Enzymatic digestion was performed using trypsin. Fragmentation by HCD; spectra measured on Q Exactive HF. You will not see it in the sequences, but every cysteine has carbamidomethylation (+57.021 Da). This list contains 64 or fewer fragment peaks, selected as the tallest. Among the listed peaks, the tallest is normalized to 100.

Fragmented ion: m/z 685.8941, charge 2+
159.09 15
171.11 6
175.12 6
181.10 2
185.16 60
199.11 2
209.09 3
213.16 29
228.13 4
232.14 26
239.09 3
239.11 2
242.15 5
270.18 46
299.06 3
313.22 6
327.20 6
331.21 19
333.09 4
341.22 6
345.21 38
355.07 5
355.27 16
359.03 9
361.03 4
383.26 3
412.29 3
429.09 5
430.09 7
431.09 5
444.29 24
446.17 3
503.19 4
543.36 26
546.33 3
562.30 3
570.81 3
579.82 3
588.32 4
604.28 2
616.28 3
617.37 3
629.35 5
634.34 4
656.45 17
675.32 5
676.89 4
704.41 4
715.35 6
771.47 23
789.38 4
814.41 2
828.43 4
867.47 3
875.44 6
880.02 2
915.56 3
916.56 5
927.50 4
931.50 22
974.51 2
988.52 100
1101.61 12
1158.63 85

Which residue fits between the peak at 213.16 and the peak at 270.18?
Gap of 57.02 observed, consistent with residue mass 57.02 for glycine (G).

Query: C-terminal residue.
Arginine, i.e. R.

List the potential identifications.
LVGLGCDIVIVGR
Reliability: confident, 99%

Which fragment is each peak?
y1 = 175.12 | y2 = 232.14 | y3 = 331.21 | y4 = 444.29 | y5 = 543.36 | y6 = 656.45 | y7 = 771.47 | y8 = 931.50 | y9 = 988.52 | y10 = 1101.61 | y11 = 1158.63 | y11^2 = 579.82 | y12^2 = 629.35 | b2 = 213.16 | b3 = 270.18 | b4 = 383.26 | b7 = 715.35 | b8 = 828.43 | b9 = 927.50 | y11-18^2 = 570.81 | a2 = 185.16 | a4 = 355.27 | prec-18^2 = 676.89 | GL internal = 171.11 | GLG internal = 228.13 | VGLG internal = 327.20 | GCD internal = 333.09 | LGCD internal = 446.17

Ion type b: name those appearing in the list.
b2, b3, b4, b7, b8 and b9.